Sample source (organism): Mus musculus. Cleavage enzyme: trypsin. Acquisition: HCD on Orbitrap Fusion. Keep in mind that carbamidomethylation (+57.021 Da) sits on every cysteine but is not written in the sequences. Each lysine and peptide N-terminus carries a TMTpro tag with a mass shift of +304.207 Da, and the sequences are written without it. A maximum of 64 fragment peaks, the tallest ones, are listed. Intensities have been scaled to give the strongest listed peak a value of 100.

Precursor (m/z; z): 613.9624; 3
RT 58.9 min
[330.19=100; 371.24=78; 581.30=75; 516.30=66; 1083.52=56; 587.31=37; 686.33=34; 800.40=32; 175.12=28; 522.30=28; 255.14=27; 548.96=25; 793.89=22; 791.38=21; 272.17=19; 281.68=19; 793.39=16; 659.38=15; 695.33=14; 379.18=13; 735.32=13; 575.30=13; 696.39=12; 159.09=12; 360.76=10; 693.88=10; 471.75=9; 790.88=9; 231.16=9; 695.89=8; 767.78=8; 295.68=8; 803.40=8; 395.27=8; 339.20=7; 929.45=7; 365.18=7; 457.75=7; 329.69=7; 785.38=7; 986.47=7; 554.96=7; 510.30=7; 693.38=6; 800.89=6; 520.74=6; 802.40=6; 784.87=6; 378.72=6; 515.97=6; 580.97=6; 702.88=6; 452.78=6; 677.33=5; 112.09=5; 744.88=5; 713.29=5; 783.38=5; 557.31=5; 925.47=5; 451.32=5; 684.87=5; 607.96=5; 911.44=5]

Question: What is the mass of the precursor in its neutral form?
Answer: The calculation (m/z − 1.00728) × 3 returns 1838.865 Da.

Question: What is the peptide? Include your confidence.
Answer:
#1 RES(ph)PGEWGADVPR (0.99)

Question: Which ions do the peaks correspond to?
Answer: [(175.12, "y1"), (272.17, "y2"), (371.24, "y3"), (557.31, "y5"), (800.40, "y7"), (929.45, "y8"), (986.47, "y9"), (1083.52, "y10"), (231.16, "b1 2+"), (295.68, "b2 2+"), (379.18, "b3 2+"), (520.74, "b6 2+"), (735.32, "b10 2+"), (255.14, "y2-NH3"), (783.38, "y7-NH3"), (659.38, "b3-H3PO4"), (330.19, "b3-H3PO4 2+"), (378.72, "b4-H3PO4 2+"), (471.75, "b6-H3PO4 2+"), (686.33, "b10-H3PO4 2+"), (581.30, "prec-H3PO4 3+"), (607.96, "prec-H2O 3+"), (112.09, "Imm-R-NH3"), (159.09, "Imm-W")]

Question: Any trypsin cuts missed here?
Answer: missed=1; after R1.

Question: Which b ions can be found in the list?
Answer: b1, b2, b3, b6 and b10.